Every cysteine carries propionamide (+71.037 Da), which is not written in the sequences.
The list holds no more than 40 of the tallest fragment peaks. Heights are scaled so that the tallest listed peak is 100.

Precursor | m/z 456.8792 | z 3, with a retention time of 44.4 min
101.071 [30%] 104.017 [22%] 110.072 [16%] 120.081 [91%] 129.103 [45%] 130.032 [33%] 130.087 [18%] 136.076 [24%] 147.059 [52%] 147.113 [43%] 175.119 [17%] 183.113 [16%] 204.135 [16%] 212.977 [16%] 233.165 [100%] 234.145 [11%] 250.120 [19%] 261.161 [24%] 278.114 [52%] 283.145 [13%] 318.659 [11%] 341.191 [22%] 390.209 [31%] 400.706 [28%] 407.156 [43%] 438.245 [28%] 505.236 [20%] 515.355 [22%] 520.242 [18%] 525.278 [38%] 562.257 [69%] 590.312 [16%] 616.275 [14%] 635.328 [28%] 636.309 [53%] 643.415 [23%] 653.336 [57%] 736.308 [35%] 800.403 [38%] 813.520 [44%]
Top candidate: NYELLCGDNTR, 0.99
Mods: only the fixed ones
Calculated mass: 1367.6140 Da
Explained intensity: 25%
Labelled peaks: imm(Y) = 136.076, y1 = 175.119, a2 = 250.120, b2 = 278.114, y3 = 390.209, b3 = 407.156, y4 = 505.236, b4 = 520.242, y5 = 562.257, y6 = 736.308

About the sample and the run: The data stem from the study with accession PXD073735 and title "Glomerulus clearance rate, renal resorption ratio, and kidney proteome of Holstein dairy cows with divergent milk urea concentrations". Sampled organism(s): Bos taurus. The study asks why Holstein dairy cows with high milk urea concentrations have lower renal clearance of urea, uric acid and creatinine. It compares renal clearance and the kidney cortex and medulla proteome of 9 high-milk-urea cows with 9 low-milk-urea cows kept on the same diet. Sample conditions: strain: German Holstein; material: kidney cortex and medulla; medium: total mixed ration, 15% crude protein. Enzymatic digestion was performed using trypsin. What were the spectra measured on? Q Exactive HF.